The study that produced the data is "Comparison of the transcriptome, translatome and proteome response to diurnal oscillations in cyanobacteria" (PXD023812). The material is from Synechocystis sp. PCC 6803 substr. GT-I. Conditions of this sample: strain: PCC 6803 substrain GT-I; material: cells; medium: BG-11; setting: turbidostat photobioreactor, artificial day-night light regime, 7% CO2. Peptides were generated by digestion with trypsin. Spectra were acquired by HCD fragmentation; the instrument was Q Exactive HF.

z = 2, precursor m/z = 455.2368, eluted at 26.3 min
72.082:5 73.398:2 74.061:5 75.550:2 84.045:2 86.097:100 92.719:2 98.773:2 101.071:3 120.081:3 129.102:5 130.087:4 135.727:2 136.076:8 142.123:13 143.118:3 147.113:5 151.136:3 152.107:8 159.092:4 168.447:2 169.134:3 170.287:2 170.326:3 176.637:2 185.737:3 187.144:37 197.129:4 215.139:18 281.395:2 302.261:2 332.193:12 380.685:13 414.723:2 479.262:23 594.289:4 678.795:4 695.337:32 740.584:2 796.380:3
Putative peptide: LTTDFGQK (near certain)
PTMs: none
Chemical formula: C40H64N10O14
Calculated monoisotopic mass: 908.4603 Da
Precursor error: -1.4 ppm
Matched intensity: 73%
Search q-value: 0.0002
Protein's organism: Synechocystis sp.
Annotated peaks:
72.082 5 n/a
73.398 2 n/a
74.061 5 imm. T
75.550 2 n/a
84.045 2 imm. Q-NH3
86.097 100 imm. L/I
92.719 2 n/a
98.773 2 n/a
101.071 3 imm. Q
120.081 3 imm. F
129.102 5 y1-H2O
130.087 4 y1-NH3
135.727 2 n/a
136.076 8 n/a
142.123 13 n/a
143.118 3 n/a
147.113 5 y1
151.136 3 n/a
152.107 8 n/a
159.092 4 n/a
168.447 2 n/a
169.134 3 n/a
170.287 2 n/a
170.326 3 n/a
176.637 2 n/a
185.737 3 n/a
187.144 37 a2
197.129 4 b2-H2O
215.139 18 b2
281.395 2 n/a
302.261 2 n/a
332.193 12 y3
380.685 13 n/a
414.723 2 n/a
479.262 23 y4
594.289 4 y5
678.795 4 n/a
695.337 32 y6
740.584 2 n/a
796.380 3 y7